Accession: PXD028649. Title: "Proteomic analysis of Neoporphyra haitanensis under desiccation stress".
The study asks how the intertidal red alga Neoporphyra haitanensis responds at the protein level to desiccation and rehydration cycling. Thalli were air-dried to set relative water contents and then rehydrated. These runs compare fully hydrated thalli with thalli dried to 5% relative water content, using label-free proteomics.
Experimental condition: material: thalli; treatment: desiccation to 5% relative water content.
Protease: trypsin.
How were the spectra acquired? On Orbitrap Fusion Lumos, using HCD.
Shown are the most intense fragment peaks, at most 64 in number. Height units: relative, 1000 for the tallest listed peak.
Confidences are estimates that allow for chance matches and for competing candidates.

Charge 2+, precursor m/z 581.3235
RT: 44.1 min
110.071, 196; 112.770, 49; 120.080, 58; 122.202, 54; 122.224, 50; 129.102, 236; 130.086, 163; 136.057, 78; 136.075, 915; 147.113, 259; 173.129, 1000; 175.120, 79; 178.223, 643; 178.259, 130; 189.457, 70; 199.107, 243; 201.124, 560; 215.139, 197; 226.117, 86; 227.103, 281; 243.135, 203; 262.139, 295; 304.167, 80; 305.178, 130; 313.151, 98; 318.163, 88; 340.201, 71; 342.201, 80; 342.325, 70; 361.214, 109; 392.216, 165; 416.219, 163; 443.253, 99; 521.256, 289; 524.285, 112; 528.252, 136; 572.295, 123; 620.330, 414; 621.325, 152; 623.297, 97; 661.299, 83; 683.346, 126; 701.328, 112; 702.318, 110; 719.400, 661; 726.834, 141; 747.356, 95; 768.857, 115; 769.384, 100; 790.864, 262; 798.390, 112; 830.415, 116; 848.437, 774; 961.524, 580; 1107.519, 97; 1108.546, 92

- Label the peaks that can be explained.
  147.113  y1 +K
305.178  y3 +SA
392.216  y4 +S
521.256  y5 +E
620.330  y6 +V
719.400  y7 +V
848.437  y8 +E
961.524  y9 +L
201.124  b2 +SL
443.253  b4 +LE
129.102  y1-H2O
130.086  y1-NH3
830.415  y8-H2O
173.129  a2
215.139  internal LE-CO
243.135  internal LE
342.201  internal LEV

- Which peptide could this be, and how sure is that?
  SLLEVVESSAK
Estimated probability: 0.99

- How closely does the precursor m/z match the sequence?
  Theory gives m/z 581.3217; the error is then +3.1 ppm.

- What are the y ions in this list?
  y1, y3, y4, y5, y6, y7, y8 and y9.